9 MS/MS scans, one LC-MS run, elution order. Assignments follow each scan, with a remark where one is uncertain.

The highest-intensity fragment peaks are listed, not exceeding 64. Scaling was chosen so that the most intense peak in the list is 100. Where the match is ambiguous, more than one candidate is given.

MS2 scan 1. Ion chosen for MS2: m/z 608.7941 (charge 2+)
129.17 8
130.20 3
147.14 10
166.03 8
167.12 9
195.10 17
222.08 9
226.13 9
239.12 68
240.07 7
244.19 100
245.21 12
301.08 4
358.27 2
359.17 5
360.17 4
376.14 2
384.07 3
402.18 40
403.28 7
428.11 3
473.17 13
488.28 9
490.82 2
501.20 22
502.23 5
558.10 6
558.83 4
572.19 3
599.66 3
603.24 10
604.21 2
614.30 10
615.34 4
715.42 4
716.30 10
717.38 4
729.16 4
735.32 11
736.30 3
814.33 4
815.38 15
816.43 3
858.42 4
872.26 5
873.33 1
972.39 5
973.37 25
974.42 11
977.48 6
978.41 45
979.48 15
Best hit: THYVIN[+0.9840]EDPK - 99%
Precursor neutral mass: 1215.574 Da
Labelled peaks: {"147.14": "y1", "244.19": "y2", "359.17": "y3", "488.28": "y4", "603.24": "y5", "716.30": "y6", "815.38": "y7", "978.41": "y8", "239.12": "b2", "402.18": "b3", "501.20": "b4", "614.30": "b5", "858.42": "b7", "973.37": "b8", "129.17": "y1-H2O", "226.13": "y2-H2O", "222.08": "b2-NH3", "384.07": "b3-H2O", "473.17": "a4", "403.28": "b3+i", "502.23": "b4+i", "604.21": "y5+i", "615.34": "b5+i", "717.38": "y6+i", "816.43": "y7+i", "974.42": "b8+i", "979.48": "y8+i"}

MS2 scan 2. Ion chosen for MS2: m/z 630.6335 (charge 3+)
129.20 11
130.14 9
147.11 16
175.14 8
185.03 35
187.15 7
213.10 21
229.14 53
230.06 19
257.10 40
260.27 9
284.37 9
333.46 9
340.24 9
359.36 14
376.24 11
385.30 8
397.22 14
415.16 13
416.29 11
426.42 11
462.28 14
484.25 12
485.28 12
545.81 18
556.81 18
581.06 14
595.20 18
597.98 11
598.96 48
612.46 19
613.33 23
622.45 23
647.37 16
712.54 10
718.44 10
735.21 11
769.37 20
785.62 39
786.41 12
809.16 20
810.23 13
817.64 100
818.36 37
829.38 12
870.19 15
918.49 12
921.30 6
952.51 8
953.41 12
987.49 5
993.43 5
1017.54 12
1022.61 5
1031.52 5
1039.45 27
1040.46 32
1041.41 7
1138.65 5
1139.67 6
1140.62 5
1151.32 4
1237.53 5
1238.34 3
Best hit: [+26.0157]-TEPNM[+15.9949]HVSSFAYSHIK - 70% or [+26.0157]-TEPNMH[+15.9949]VSSFAYSHIK - 5% or [+26.0157]-TEP[+15.9949]NMHVSSFAYSHIK - 5%
Same sequence; the site is what is uncertain.
Precursor neutral mass: 1888.879 Da
Labelled peaks for the leading candidate: {"147.11": "y1", "260.27": "y2", "397.22": "y3", "484.25": "y4", "647.37": "y5", "718.44": "y6", "952.51": "y8", "1039.45": "y9", "1138.65": "y10", "817.64": "y14(2+)", "257.10": "b2", "426.42": "b7(2+)", "622.45": "b11(2+)", "735.21": "b6-NH3", "921.30": "b8-NH3", "613.33": "b11-H2O(2+)", "229.14": "a2", "129.20": "b2(2+) or y1-H2O"}

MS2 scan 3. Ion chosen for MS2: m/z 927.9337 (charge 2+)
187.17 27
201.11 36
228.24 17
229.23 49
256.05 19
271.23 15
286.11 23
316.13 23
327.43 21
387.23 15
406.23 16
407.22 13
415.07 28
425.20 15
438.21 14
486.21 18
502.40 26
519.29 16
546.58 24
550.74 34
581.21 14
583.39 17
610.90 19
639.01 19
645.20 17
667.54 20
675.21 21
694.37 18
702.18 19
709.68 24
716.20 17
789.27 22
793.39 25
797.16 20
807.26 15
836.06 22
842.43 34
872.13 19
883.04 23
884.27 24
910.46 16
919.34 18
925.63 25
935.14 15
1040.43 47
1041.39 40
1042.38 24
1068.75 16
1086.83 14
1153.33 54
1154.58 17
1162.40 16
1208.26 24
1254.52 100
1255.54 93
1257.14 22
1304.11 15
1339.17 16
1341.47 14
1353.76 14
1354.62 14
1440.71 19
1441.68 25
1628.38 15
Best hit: VEGESVTLDQYDIS[+27.9949]GSK - 50% or VEGESVTLDQYDISGS[+27.9949]K - 40%
Same sequence; the site is what is uncertain.
Precursor neutral mass: 1853.853 Da
Labelled peaks for the leading candidate: {"406.23": "y4", "519.29": "y5", "797.16": "y7", "925.63": "y8", "1040.43": "y9", "1153.33": "y10", "1254.52": "y11", "1353.76": "y12", "1440.71": "y13", "229.23": "b2", "286.11": "b3", "415.07": "b4", "702.18": "b7", "583.39": "b6-H2O", "201.11": "a2", "387.23": "a4", "502.40": "b5 or y5-NH3", "1255.54": "y11+i", "1354.62": "y12+i"}

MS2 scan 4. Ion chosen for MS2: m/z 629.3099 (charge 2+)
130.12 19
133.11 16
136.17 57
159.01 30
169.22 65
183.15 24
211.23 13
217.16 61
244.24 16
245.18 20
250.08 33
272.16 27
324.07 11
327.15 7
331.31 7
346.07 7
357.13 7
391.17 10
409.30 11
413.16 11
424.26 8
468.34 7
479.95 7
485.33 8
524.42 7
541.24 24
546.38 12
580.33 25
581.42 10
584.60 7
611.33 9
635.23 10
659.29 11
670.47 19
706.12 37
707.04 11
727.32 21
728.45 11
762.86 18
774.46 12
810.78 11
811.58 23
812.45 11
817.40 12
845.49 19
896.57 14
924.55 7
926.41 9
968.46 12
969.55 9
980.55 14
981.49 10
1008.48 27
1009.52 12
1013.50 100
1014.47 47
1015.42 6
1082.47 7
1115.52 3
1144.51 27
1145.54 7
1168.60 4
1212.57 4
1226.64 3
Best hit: LMSFRPIYC[+57.0215]A - 99%
Precursor neutral mass: 1256.605 Da | Specificity: one end was not made by the enzyme
Labelled peaks: {"250.08": "y2", "413.16": "y3", "926.41": "y7", "1013.50": "y8", "1144.51": "y9", "245.18": "b2", "635.23": "b5", "845.49": "b7", "1008.48": "b8", "1168.60": "b9", "217.16": "a2", "980.55": "a8", "136.17": "Y immonium", "1009.52": "b8+i", "1014.47": "y8+i", "1145.54": "y9+i"}

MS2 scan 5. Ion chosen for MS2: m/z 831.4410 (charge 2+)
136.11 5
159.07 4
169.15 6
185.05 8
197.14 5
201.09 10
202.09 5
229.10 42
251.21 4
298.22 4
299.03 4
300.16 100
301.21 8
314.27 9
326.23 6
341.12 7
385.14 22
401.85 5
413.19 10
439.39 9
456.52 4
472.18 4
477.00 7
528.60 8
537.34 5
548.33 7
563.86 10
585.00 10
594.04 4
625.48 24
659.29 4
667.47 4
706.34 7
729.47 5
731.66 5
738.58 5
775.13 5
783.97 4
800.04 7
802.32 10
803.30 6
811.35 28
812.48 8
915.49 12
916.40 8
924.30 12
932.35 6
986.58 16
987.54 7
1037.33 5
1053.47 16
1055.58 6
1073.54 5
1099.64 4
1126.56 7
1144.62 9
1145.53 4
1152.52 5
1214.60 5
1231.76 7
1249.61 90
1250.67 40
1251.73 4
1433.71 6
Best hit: VEALPVELPEHIASAS - 99%
Precursor neutral mass: 1660.867 Da | Specificity: one end was not made by the enzyme
Labelled peaks: {"811.35": "y8", "924.30": "y9", "1053.47": "y10", "1152.52": "y11", "1249.61": "y12", "625.48": "y12(2+)", "1433.71": "y14", "229.10": "b2", "300.16": "b3", "413.19": "b4", "1214.60": "b11", "159.07": "y2-H2O", "201.09": "a2", "385.14": "a4", "812.48": "y8+i", "1250.67": "y12+i"}

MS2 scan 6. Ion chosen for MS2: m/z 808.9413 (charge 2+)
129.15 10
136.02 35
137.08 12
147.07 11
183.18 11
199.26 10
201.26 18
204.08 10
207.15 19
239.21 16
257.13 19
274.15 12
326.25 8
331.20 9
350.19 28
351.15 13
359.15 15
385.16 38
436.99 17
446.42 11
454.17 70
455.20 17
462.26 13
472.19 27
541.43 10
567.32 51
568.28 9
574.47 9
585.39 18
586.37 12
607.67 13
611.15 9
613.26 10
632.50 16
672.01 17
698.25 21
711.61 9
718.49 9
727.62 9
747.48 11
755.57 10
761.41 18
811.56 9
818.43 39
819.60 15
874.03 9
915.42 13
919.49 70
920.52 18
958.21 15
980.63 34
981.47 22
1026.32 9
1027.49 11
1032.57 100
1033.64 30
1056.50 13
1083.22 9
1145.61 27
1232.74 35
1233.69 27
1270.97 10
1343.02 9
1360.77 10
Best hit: [+42.0106]-VDQSILTGESVSVLK - 45% or [+42.0106]-VDQSILTGESVSVIK - 45%
These differ only by I and L, which have the same mass.
Precursor neutral mass: 1615.868 Da
Labelled peaks for the leading candidate: {"147.07": "y1", "359.15": "y3", "446.42": "y4", "632.50": "y6", "761.41": "y7", "818.43": "y8", "919.49": "y9", "1032.57": "y10", "1145.61": "y11", "1232.74": "y12", "1360.77": "y13", "257.13": "b2", "385.16": "b3", "472.19": "b4", "585.39": "b5", "698.25": "b6", "129.15": "y1-H2O", "454.17": "b4-H2O", "567.32": "b5-H2O", "819.60": "y8+i", "920.52": "y9+i", "1033.64": "y10+i", "1233.69": "y12+i"}

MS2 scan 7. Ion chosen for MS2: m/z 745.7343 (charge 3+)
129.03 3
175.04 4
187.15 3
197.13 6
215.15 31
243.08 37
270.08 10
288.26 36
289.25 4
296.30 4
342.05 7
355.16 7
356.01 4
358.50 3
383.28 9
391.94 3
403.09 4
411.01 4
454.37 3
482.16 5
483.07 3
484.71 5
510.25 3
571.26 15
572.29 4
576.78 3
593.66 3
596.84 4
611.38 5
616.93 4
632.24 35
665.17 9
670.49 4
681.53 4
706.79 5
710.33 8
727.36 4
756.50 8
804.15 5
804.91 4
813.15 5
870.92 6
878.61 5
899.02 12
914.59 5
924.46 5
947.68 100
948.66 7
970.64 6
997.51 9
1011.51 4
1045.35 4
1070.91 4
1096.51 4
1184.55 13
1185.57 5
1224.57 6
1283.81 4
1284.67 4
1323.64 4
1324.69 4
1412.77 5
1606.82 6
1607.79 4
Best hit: EIVPGDIVEVS[+27.9949]VGDKVPADIR - 90%
Precursor neutral mass: 2234.181 Da
Labelled peaks: {"175.04": "y1", "288.26": "y2", "403.09": "y3", "571.26": "y5", "670.49": "y6", "970.64": "y9", "1184.55": "y11", "1283.81": "y12", "1412.77": "y13", "706.79": "y13(2+)", "756.50": "y14(2+)", "813.15": "y15(2+)", "899.02": "y17(2+)", "947.68": "y18(2+)", "632.24": "y18(3+)", "997.51": "y19(2+)", "665.17": "y19(3+)", "243.08": "b2", "342.05": "b3", "611.38": "b6", "270.08": "y2-H2O", "1606.82": "y15-H2O", "710.33": "b14-H2O(2+)", "215.15": "a2", "572.29": "y5+i", "1185.57": "y11+i", "1607.79": "y15-H2O+i"}

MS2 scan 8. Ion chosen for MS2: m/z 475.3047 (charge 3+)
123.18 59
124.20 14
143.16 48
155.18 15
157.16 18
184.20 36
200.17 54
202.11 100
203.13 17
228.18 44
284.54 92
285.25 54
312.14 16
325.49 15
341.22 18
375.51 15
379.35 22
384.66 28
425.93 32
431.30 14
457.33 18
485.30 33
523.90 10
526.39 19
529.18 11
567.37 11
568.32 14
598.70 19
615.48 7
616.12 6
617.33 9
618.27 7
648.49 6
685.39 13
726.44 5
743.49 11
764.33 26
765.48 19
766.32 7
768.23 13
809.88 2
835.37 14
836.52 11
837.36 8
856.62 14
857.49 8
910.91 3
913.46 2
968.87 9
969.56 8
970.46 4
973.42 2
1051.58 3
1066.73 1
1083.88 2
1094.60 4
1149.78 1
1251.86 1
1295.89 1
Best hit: [+57.0215]-GILNILQLNLKK - 70%
Precursor neutral mass: 1422.892 Da
Labelled peaks: {"615.48": "y5", "743.49": "y6", "856.62": "y7", "969.56": "y8", "485.30": "y8(2+)", "1083.88": "y9", "598.70": "y10(2+)", "228.18": "b2", "568.32": "b5", "1149.78": "b10", "726.44": "y6-NH3", "200.17": "a2", "341.22": "b3 or b6(2+)", "857.49": "y7+i", "970.46": "y8+i"}

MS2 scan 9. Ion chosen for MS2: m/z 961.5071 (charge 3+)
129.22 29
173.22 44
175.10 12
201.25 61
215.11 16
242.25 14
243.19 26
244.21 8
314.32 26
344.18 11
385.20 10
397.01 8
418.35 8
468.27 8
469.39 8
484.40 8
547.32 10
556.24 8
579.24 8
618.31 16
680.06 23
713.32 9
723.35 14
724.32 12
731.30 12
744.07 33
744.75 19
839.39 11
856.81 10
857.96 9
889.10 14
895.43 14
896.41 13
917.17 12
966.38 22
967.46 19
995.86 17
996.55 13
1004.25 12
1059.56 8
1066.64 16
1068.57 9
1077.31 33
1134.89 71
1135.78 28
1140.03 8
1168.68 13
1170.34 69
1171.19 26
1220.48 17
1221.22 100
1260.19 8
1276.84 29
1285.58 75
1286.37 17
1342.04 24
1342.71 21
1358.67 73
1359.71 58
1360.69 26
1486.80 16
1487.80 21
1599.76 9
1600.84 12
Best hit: SLIETANYN[+0.9840]YIIKPSDSGALIAEATVK - 45% or SLIETAN[+0.9840]YNYIIKPSDSGALIAEATVK - 40%
Same sequence; the site is what is uncertain.
Precursor neutral mass: 2881.499 Da
Labelled peaks for the leading candidate: {"418.35": "y4", "547.32": "y5", "618.31": "y6", "731.30": "y7", "1059.56": "y11", "1358.67": "y14", "680.06": "y14(2+)", "1486.80": "y15", "744.07": "y15(2+)", "1599.76": "y16", "1134.89": "y21(2+)", "1170.34": "y22(2+)", "1220.48": "y23(2+)", "1285.58": "y24(2+)", "1342.04": "y25(2+)", "201.25": "b2", "314.32": "b3", "1168.68": "b22(2+)", "129.22": "y1-H2O", "173.22": "a2", "1359.71": "y14+i", "1600.84": "y16+i"}

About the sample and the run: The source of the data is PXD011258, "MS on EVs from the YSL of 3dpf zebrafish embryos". Sample from Danio rerio. Conditions of this sample: material: extracellular vesicles. Proteins were subjected to digestion with trypsin. Instrument: LTQ Orbitrap, HCD. Expect fragment mass errors of up to 0.5 m/z.